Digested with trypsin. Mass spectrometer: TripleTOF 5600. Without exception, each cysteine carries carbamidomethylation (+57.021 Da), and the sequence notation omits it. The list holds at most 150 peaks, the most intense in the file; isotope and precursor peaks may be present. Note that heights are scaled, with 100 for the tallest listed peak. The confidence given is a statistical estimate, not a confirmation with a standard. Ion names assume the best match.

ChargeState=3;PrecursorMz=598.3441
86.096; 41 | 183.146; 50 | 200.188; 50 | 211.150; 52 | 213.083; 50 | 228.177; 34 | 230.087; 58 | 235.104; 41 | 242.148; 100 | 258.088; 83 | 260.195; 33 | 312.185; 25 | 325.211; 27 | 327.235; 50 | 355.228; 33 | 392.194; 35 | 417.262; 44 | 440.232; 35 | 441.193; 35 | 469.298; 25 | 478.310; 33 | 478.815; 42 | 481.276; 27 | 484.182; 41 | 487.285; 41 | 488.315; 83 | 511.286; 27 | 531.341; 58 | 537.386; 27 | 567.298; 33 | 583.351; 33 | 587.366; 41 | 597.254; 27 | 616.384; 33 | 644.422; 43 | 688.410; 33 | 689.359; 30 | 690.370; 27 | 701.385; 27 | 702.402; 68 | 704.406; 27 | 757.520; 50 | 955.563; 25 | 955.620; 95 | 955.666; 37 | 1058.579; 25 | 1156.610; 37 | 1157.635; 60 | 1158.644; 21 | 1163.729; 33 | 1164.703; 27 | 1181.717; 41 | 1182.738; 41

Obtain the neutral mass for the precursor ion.
Mass (neutral) 1792.010 Da, computed as (m/z − 1.00728) × 3.

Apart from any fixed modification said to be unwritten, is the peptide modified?
Modifications to report: none.

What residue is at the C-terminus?
Lysine, written K.

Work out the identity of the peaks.
86.10 immonium L/I, 242.15 b3, 260.20 y2, 327.24 a4, 355.23 b4, 469.30 y9-H2O(2+), 478.31 y9(2+), 484.18 internal PCPE, 531.34 y5, 644.42 y6, 757.52 y7, 955.62 y9, 1164.70 y11-NH3, 1181.72 y11

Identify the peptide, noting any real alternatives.
AGLLPCPEPTIISAILK (99%)

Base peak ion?
The m/z 242.148 peak is b3, meaning the first 3 residues (AGL), charge 1+.